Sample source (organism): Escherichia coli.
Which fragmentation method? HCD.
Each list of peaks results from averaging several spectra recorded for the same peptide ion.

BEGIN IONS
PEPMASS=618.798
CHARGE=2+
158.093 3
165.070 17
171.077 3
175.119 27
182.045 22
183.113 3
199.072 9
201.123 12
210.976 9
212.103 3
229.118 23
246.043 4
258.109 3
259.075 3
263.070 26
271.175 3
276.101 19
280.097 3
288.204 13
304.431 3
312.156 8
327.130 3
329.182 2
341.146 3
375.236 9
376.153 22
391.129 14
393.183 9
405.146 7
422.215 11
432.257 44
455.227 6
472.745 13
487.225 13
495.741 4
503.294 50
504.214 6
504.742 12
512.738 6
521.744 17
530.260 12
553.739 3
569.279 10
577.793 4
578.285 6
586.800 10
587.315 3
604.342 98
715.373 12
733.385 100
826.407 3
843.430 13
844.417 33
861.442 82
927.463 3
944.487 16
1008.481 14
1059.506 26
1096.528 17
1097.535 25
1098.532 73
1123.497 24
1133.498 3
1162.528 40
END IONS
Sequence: IDM(+15.99)QETAGSLR, 99%
Modifications: oxidation on M3
Intensity explained: 70%
Cleavages seen: 10 of 10
Taxon: Escherichia coli
Explained peaks: 733.385 is y7, 604.342 is y6, 861.442 is y8, 503.294 is y5, 432.257 is y4, 844.417 is y8-NH3, 175.119 is y1, 1059.506 is y10-CH4SO, 263.070 is int(DM(+15.99)), 1123.497 is y10, 229.118 is b2, 376.153 is b3, 276.101 is int(M(+15.99)Q), 944.487 is y9-CH4SO, 1008.481 is y9, 391.129 is int(DM(+15.99)Q), 843.430 is y8-H2O, 472.745 is y9-CH4SO++, 288.204 is y2, 715.373 is y7-H2O, 504.742 is y9++, 201.123 is a2, 422.215 is y8-H2O++, 586.800 is prec-CH4SO++, 375.236 is y3, 312.156 is b3-CH4SO, 405.146 is int(M(+15.99)QE), 504.214 is b4, 495.741 is y9-H2O++, 587.315 is y6-NH3, 553.739 is y10-NH3++, 258.109 is int(QE), 271.175 is y2-NH3, 158.093 is y1-NH3, 329.182 is int(AGSL)